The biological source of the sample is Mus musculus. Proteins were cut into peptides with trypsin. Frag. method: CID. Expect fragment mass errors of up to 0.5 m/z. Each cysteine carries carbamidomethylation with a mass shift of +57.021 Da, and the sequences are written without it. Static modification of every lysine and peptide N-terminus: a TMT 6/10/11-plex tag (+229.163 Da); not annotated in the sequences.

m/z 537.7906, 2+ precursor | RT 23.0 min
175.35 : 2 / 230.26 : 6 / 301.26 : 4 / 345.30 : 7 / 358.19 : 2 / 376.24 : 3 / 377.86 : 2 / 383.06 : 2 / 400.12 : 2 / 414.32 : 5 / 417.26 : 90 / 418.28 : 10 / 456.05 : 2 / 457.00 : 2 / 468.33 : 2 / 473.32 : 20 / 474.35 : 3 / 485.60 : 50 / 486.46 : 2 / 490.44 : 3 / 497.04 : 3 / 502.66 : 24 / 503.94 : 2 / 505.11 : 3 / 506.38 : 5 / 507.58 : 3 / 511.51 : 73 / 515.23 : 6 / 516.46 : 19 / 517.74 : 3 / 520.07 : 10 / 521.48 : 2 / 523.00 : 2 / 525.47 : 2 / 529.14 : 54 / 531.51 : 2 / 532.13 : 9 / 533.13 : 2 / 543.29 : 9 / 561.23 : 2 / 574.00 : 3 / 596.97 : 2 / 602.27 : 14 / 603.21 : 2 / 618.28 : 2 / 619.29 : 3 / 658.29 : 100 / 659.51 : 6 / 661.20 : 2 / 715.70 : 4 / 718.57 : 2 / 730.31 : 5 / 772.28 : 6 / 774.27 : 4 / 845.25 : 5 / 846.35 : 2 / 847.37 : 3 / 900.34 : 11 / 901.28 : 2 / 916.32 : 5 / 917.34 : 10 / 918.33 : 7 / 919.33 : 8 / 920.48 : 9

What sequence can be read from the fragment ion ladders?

The precursor ion (m/z 537.7906, charge 2+) has a neutral mass of 1073.567 Da.

Stepping through the y ions from the C-terminus, beginning from water plus a proton (19.018):
y 417.26: +398.24 = a gap, not read here
y 532.13: +114.87 = D
y 661.20: +129.07 = E
y 774.27: +113.07 = L/I
What remains between the final y ion and the whole peptide (MH+)? 300.30 = A with the terminal +229.16

b ions read from the N-terminal end; the starting point is a proton (1.007):
b1 301.26: +300.25 = A with the terminal +229.16
b2 414.32: +113.06 = L/I
b3 543.29: +128.97 = E
b4 658.29: +115.00 = D
b 772.28: +113.99 = possibly N, or G + G
b 900.34: +128.06 = Q
From the end of the b ladder to the whole peptide (MH+, less water): 156.22 = R

These singly charged ions give only part of the sequence: ALED[113.99]QR. I and L are not distinguished.

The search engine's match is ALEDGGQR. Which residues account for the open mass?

GG accounts for the 113.99 gap (calc. 114.043).
Total: 1073.567 Da calculated, 1073.567 Da from the precursor.

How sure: 99%
Peak labels: b4 = 658.29, y4 = 417.26, p-H2O^2 = 529.14, b7 = 900.34, y4 M+1 = 418.28, b3 = 543.29, y5 = 532.13, b6 = 772.28, b2 = 414.32, y7 = 774.27, b1 = 301.26, y5 M+1 = 533.13, y6 = 661.20, y4-NH3 = 400.12, b7 M+1 = 901.28